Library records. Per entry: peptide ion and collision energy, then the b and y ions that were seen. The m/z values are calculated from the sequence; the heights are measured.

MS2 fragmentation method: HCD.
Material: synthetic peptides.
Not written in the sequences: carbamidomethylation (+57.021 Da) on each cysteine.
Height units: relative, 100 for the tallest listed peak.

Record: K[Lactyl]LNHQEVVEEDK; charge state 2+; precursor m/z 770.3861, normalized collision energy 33
147.113 55 y1
262.140 100 y2
314.207 25 b2
391.182 36 y3
411.709 16 b6 2+
428.250 30 b3
461.243 12 b7 2+
520.225 56 y4
556.765 27 y9 2+
565.309 36 b4
575.299 4 b9 2+
613.786 31 y10 2+
619.293 37 y5
670.328 15 y11 2+
693.368 40 b5
718.362 21 y6
822.410 58 b6
847.404 27 y7
921.479 97 b7
975.463 29 y8
1020.547 73 b8
1112.522 45 y9
1149.590 38 b9
1226.565 41 y10
1278.632 31 b10
1339.649 5 y11
1393.659 25 b11

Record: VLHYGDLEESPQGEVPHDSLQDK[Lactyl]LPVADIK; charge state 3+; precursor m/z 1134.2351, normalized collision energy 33
147.113 28 y1
260.197 47 y2
350.219 100 b3
375.224 12 y3
446.261 31 y4
513.282 14 b4
642.382 99 y6
685.330 12 b6
798.414 10 b7
874.465 18 y15 2+
927.457 16 b8
1056.500 23 b9
1070.609 18 y9
1143.532 24 b10
1223.562 11 b22 2+
1554.707 15 b14
1653.776 22 b15
1747.922 15 y15

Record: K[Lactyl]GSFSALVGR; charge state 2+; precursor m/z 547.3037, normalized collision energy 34
175.119 57 y1
232.140 36 y2
258.145 46 b2
331.209 18 y3
345.177 46 b3
444.293 19 y4
515.330 30 y5
602.362 70 y6
749.430 48 y7
836.462 82 y8
893.484 100 y9

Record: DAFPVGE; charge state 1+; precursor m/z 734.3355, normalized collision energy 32
148.060 2 y1
187.071 6 b2
205.082 6 y2
304.150 11 y3
334.140 13 b3
401.203 100 y4
431.193 13 b4
530.261 2 b5
548.271 10 y5
587.282 1 b6

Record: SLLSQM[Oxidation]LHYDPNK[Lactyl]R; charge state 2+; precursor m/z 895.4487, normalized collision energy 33
175.119 13 y1
201.123 21 b2
314.207 7 b3
401.239 3 b4
501.244 6 y7 2+
529.298 2 b5
586.331 100 y4
631.303 3 y9 2+
676.333 3 b6
695.333 2 y10 2+
701.358 12 y5
738.849 4 y11 2+
795.391 3 y12 2+
864.421 19 y6
926.476 3 b8
1001.480 28 y7
1114.564 12 y8
1204.567 9 b10
1261.599 3 y9

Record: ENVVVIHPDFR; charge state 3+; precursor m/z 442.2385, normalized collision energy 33
175.119 36 y1
244.093 16 b2
267.637 8 y4 2+
322.187 100 y2
336.167 52 y5 2+
343.161 4 b3
392.709 6 y6 2+
437.214 5 y3
491.777 7 y8 2+
534.267 75 y4
671.326 35 y5
784.410 21 y6
883.478 12 y7

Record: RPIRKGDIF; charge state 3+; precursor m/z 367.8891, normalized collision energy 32
166.086 18 y1
262.177 2 b4 2+
326.224 2 b5 2+
354.735 3 b6 2+
412.248 100 b7 2+
468.791 1 b8 2+

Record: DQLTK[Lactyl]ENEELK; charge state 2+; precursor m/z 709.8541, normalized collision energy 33
147.113 14 y1
244.093 100 b2
260.197 13 y2
357.177 14 b3
389.239 5 y3
458.225 4 b4
481.245 2 y7 2+
518.282 5 y4
531.769 5 y8 2+
588.311 2 y9 2+
632.325 17 y5
658.341 2 b5
761.368 30 y6
787.383 2 b6
961.484 38 y7
1030.469 1 b8
1062.531 60 y8
1175.615 33 y9